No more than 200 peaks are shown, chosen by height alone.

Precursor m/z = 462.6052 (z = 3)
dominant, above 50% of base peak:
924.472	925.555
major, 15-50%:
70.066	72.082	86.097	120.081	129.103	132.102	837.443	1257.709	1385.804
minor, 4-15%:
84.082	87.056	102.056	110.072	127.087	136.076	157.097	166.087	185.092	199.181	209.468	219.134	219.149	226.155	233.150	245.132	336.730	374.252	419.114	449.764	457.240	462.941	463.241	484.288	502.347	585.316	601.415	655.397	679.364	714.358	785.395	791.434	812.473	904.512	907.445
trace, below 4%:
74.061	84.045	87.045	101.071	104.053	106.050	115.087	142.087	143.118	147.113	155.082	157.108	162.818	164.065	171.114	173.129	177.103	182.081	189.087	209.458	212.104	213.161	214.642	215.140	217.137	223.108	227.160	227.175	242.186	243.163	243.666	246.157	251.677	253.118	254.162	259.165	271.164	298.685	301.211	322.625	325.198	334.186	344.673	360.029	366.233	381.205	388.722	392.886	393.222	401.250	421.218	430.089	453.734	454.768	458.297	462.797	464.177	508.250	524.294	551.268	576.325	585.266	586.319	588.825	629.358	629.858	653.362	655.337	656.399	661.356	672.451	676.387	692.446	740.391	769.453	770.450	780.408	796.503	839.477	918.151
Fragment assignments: 1385.804 [parent+], 129.103 [y1-H2O+], 86.097 [imm L/I], 72.082 [imm V], 502.347 [y4+], 84.082 [imm K-NH3], 585.316 [b4+], 374.252 [y3+], 127.087 [b2-NH3++], 102.056 [imm E], 714.358 [b5+], 601.415 [y5+], 336.730 [y6++], 785.395 [b6+], 74.061 [y1++], 84.045 [imm E-H2O], 672.451 [y6+], 301.211 [y5++], 401.250 [y7++], 147.113 [y1+], 586.319 [b4+ M+1], 251.677 [y4++], 243.163 [y4-NH3++]
Ranking:
#1 RLWEEAVKARK | secure
Elemental formula: C62H104N20O16; Theoretical neutral mass: 1384.7939 Da; Mass error: -0.1 ppm; Bond coverage: 6 of 10; Observed mass: 1384.794 Da
Likely co-fragmented peptide: SPSPVHSTL/2 at m/z 462.74, with 132.102 [y1+], 185.092 [b2+], 233.150 [y2+], 457.240 [y4+], 653.362 [y6+], 740.391 [y7+], 837.443 [y8+]

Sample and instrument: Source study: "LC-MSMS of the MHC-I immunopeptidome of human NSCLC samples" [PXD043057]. Species of origin: Homo sapiens. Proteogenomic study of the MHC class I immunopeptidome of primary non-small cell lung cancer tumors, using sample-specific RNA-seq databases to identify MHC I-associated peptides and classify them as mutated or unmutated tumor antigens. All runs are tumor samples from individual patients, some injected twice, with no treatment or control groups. Recorded for this sample: material: lung tumor tissue; clinical group: non-small cell lung carcinoma; extract: MHC class I immunoprecipitation (W6/32), eluted peptides. Peptides analyzed as is, no protease digest. Run on orbitrap.